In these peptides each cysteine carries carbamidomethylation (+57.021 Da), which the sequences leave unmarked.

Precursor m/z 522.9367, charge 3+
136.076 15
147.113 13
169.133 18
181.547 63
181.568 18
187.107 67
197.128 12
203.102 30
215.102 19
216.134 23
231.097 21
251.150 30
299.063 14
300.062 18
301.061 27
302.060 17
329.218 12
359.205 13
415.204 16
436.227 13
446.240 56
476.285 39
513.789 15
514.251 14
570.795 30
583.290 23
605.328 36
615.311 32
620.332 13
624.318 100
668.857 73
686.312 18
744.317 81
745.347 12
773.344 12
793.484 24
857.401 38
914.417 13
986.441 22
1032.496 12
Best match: TEPVLIEAHICER
Conf.: 90%
Alternatives: none close
Modifications: only the fixed ones; Chemical formula: C67H111N19O22S; Calculated mass: 1565.7872 Da; Explained intensity: 22%; Bond coverage: 5 of 12; Species: Mus musculus; Precursor neutral mass: 1565.788 Da; Residues whose order the peaks leave open: T1-E2, E7-R13
Ions assigned:
136.076 15 none
147.113 13 none
169.133 18 none
181.547 63 none
181.568 18 none
187.107 67 none
197.128 12 none
203.102 30 a2
215.102 19 none
216.134 23 none
231.097 21 b2
251.150 30 none
299.063 14 none
300.062 18 none
301.061 27 none
302.060 17 none
329.218 12 none
359.205 13 none
415.204 16 none
436.227 13 none
446.240 56 y11(3+)
476.285 39 none
513.789 15 none
514.251 14 y8(2+)
570.795 30 y9(2+)
583.290 23 none
605.328 36 none
615.311 32 none
620.332 13 y10(2+)
624.318 100 none
668.857 73 y11(2+)
686.312 18 none
744.317 81 none
745.347 12 none
773.344 12 none
793.484 24 none
857.401 38 none
914.417 13 y7
986.441 22 none
1032.496 12 none

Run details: The sample analysed here came from Mus musculus. Experimental condition: strain: immortalized bone-marrow-derived macrophages (iBMDM); material: cells; genotype: wild type; treatment: Pam3CSK4 priming then transfected Kdo2-lipid A (double stimulation); time: 6 h priming then 24 h transfection. The digest was prepared with trypsin. Which instrument and fragmentation? LTQ Orbitrap Elite and HCD.